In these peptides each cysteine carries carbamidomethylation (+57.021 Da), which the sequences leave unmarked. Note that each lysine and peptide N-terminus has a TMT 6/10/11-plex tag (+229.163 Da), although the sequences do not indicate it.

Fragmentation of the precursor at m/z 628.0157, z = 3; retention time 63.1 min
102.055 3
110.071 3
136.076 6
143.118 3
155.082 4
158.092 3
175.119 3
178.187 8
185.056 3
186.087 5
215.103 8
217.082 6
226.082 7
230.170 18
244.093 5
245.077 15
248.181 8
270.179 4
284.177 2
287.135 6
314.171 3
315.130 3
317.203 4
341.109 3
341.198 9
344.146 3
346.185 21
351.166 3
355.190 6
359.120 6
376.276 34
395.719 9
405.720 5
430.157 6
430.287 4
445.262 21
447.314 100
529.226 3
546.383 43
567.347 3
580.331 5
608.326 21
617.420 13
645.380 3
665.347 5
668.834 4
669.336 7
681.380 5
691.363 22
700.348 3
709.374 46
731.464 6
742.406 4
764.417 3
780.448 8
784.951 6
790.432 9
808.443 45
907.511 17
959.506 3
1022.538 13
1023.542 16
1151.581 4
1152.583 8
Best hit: SQYTVVDENAVAK
Conf.: 99%
Modifications: only the fixed ones
Calculated mass: 1881.0249 Da
Share of listed intensity explained: 78%
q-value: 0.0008
Residues the ladder does not order: none
Annotated peaks: y1 = 376.276, y2 = 447.314, y3 = 546.383, y4 = 617.420, y5 = 731.464, b1 = 317.203, b2 = 445.262, b3 = 608.326, b4 = 709.374, b5 = 808.443, b6 = 907.511, b7 = 1022.538, b8 = 1151.581, y2-NH3 = 430.287, b4-H2O = 691.363, b5-H2O = 790.432, a3 = 580.331, a4 = 681.380, a5 = 780.448, internal-NA-CO = 158.092, internal-NA = 186.087, internal-VD = 215.103, internal-DE-CO = 217.082, internal-EN-H2O = 226.082, internal-EN = 244.093, internal-DE = 245.077, internal-VVD = 314.171, internal-ENA = 315.130, internal-DEN-H2O = 341.109, internal-VDE = 344.146, internal-DEN = 359.120, internal-DENA = 430.157, immonium E = 102.055, immonium Y = 136.076, tag ion = 230.170, b7 M+1 = 1023.542

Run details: Species sampled: Homo sapiens. The digest was prepared with trypsin. Measured on Q Exactive (HCD).